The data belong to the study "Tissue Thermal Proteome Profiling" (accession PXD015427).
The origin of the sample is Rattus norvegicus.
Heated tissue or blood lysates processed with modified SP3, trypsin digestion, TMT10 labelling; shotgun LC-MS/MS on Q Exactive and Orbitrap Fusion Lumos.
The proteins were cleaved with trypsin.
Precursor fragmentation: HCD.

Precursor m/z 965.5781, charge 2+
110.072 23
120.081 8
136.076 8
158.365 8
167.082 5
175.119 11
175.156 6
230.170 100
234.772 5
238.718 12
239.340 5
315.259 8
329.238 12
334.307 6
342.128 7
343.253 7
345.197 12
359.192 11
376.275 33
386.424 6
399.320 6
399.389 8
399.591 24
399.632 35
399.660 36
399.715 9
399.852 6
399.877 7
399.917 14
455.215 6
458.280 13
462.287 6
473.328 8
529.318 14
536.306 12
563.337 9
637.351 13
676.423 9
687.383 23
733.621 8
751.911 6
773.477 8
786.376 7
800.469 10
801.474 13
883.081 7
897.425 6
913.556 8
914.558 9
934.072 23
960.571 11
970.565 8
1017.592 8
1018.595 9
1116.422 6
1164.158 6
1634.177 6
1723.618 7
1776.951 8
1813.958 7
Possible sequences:
- [TMT6plex]-DIATGLIGPLITC[Carbamidomethyl]K[TMT6plex] - very strong, 99%
Molecular formula: C81[13C]8H154N18[15N]2O24S; Calculated monoisotopic mass: 1929.1375 Da; Precursor mass error: +2.2 ppm; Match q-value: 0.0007; Species: Rattus norvegicus
Peak identities: 230.170 tag ion, 345.197 b1, 376.275 y1, 458.280 b2, 529.318 b3, 536.306 y2, 637.351 y3, 687.383 b5, 800.469 b6, 913.556 b7, 914.558 b7 13C, 960.571 y6, 1017.592 y7, 1018.595 y7 13C